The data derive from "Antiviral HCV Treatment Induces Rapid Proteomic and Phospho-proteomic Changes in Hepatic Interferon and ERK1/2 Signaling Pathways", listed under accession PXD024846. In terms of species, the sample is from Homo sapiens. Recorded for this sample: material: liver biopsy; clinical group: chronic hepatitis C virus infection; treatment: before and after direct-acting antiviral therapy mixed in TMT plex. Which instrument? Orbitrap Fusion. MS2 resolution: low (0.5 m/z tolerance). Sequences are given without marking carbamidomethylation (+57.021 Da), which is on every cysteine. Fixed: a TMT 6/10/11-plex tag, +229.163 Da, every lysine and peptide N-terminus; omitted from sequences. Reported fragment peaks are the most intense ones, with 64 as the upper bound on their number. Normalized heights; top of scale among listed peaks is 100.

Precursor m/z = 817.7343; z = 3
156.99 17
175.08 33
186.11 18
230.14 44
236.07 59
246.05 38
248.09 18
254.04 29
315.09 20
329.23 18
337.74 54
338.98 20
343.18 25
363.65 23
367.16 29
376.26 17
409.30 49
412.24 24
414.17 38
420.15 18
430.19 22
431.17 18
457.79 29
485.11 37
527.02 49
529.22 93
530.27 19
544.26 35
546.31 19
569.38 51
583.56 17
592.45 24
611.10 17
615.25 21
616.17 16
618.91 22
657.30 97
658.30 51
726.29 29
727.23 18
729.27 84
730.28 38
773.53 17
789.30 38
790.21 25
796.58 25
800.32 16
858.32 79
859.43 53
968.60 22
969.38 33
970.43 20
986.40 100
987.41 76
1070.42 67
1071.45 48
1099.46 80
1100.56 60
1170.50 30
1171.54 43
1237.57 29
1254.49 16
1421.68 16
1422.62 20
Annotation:
175.08  y1
246.05  y2
430.19  y4
544.26  y5
615.25  y6
729.27  y7
858.32  y8
986.40  y9
1099.46  y10
1170.50  y11
343.18  b1
414.17  b2
529.22  b3
657.30  b4
329.23  b4^2+
457.79  b6^2+
156.99  y1-H2O
412.24  y4-H2O
969.38  y9-NH3
800.32  b5-NH3
1070.42  b8-H3PO4
1254.49  b10-H3PO4
315.09  a1
530.27  b3 M+1
658.30  b4 M+1
730.28  y7 M+1
859.43  y8 M+1
970.43  y9-NH3 M+1
987.41  y9 M+1
1071.45  b8-H3PO4 M+1
1100.56  y10 M+1
Best candidate: IADQCPS[Phospho]SLAIQENANALAR
Certainty: possible
Lower-ranked matches: IADQCPSS[Phospho]LAIQENANALAR, possible
The fragments leave the site open.
Organism: Homo sapiens
Observed mass: 2450.181 Da